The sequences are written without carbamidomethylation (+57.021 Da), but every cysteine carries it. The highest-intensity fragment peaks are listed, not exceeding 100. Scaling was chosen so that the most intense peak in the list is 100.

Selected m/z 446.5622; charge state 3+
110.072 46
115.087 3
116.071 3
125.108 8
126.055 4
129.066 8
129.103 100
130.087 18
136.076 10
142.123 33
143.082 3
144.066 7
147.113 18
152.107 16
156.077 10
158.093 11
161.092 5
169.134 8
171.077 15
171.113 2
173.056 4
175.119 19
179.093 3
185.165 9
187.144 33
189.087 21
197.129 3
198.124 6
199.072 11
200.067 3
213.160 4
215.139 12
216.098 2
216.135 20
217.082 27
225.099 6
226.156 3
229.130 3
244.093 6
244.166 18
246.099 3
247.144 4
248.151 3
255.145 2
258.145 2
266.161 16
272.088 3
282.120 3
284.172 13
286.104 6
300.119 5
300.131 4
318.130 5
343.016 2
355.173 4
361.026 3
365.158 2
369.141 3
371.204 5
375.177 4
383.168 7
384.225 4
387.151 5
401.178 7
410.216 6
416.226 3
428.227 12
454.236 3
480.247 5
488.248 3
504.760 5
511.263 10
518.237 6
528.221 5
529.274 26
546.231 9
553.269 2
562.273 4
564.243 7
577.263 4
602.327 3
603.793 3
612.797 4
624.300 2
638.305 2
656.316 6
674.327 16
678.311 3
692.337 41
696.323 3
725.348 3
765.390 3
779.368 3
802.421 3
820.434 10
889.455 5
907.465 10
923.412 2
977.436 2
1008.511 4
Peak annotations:
y1-H2O: 129.103
imm. H: 110.072
y6: 692.337
a2: 187.144
y5: 529.274
y1: 147.113
y1-NH3: 130.087
y2-H2O: 266.161
y6-H2O: 674.327
y2: 284.172
y4: 428.227
b2: 215.139
y8: 907.465
imm. Y: 136.076
y7: 820.434
y5-H2O: 511.263
internal-TGSH: 383.168
y4-H2O: 410.216
y3: 371.204
y9++: 504.760
y8-H2O: 889.455
internal-TDT: 318.130
internal-TSKY: 480.247
internal-TDT-H2O: 300.119
y11++: 612.797
y10++: 562.273
y9: 1008.511
b2-H2O: 197.129
y7-H2O: 802.421
internal-GSH: 282.120
y8++: 454.236
y11-H2O++: 603.793
y10-H2O++: 553.269
Top hit: LTDTSKYTGSHK
Conf.: 0.99
Modified residues: none
Precursor mass error: +1.8 ppm
Bonds covered: 11 of 11
From protein: Tubulin polymerization-promoting protein family member 3 (Tppp3, Q9CRB6)
Position in protein: 125-136
Taxon: Mus musculus
Residues the ladder does not order: none

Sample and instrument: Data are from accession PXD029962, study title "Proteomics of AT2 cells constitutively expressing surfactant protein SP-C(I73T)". Taxonomy: Mus musculus. Sample conditions: strain: C57BL/6J; material: isolated lung alveolar type 2 cells; genotype: Sftpc I73T knock-in with Emc3 deletion in AT2 cells (I73T/CreERT;Emc3 flox/flox). Cleavage enzyme: trypsin. Acquisition details: instrument Q Exactive HF, fragmentation HCD.